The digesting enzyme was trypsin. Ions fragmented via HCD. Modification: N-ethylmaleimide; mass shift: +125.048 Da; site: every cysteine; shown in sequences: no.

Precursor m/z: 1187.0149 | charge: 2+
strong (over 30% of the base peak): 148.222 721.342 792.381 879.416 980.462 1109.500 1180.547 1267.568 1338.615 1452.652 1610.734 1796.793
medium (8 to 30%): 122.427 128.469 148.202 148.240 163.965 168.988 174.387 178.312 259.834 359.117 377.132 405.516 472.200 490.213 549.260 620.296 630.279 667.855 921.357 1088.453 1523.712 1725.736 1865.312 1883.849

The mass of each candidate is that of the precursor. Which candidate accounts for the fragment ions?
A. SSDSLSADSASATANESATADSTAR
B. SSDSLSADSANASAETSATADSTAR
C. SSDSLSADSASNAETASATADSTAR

Answer: B (SSDSLSADSANASAETSATADSTAR). The counts of b and y ions that match are 13 for A, 18 for B and 14 for C.

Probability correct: 0.99
Assignments: 549.26 [y5], 620.30 [y6 +A], 721.34 [y7 +T], 792.38 [y8 +A], 879.42 [y9 +S], 980.46 [y10 +T], 1109.50 [y11 +E], 1180.55 [y12 +A], 1267.57 [y13 +S], 1338.62 [y14 +A], 1452.65 [y15 +N], 1523.71 [y16 +A], 1610.73 [y17 +S], 1725.74 [y18 +D], 1796.79 [y19 +A], 1883.85 [y20 +S], 377.13 [b4], 490.21 [b5 +L], 359.12 [b4-H2O], 472.20 [b5-H2O], 630.28 [b7-H2O], 1088.45 [b12-H2O]